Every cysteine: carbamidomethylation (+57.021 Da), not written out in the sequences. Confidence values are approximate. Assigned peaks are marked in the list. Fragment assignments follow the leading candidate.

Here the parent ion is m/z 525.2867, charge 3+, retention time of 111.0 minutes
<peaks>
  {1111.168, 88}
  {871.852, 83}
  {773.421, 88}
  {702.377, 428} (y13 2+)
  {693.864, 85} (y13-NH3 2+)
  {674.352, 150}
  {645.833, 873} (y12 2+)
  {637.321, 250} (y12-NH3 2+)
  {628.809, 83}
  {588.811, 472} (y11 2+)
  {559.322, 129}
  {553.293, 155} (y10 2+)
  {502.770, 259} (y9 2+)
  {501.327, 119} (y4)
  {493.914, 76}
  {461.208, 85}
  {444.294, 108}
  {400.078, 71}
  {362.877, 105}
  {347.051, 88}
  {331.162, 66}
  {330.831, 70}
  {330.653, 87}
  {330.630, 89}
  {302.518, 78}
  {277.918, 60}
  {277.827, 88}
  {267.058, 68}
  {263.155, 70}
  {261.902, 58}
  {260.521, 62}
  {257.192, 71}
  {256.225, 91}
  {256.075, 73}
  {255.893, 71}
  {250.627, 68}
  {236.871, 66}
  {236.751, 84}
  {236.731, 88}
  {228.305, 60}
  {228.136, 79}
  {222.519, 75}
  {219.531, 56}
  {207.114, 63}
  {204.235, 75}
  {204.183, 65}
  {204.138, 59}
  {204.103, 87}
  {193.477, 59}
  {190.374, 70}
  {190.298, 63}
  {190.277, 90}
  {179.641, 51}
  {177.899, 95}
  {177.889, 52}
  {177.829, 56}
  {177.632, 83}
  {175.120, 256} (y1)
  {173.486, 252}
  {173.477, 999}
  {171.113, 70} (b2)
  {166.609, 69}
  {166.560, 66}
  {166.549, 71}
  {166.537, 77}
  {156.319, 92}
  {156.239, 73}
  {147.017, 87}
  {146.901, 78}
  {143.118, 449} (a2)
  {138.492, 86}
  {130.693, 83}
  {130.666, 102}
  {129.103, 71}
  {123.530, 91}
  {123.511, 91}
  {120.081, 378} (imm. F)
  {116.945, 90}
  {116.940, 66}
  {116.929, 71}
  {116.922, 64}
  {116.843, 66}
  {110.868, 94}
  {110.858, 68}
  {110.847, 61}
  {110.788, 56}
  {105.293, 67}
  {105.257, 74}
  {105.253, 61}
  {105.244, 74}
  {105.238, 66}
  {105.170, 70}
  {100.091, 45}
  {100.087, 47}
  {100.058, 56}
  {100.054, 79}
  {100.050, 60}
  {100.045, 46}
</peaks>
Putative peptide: GIINATGPFSDGLRR (near certain)
Modifications: none; Calculated mass: 1572.8372 Da; Precursor mass error: +0.7 ppm; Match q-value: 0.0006; From protein: Glycerol-3-phosphate dehydrogenase (DVU_3132, Q726H6); Species: Nitratidesulfovibrio vulgaris

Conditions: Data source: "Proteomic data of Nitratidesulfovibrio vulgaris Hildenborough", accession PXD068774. Taxon: Nitratidesulfovibrio vulgaris str. Hildenborough. Recorded for this sample: strain: Hildenborough DSM 644; material: whole cell pellet; treatment: no sulfamethoxazole; dose: 0 µM; medium: hydrogen, acetate, sulfate; time: day 31, late stationary phase; extract: tryptic digest of crude extract. Protease: trypsin. Acquisition: HCD on Orbitrap Fusion.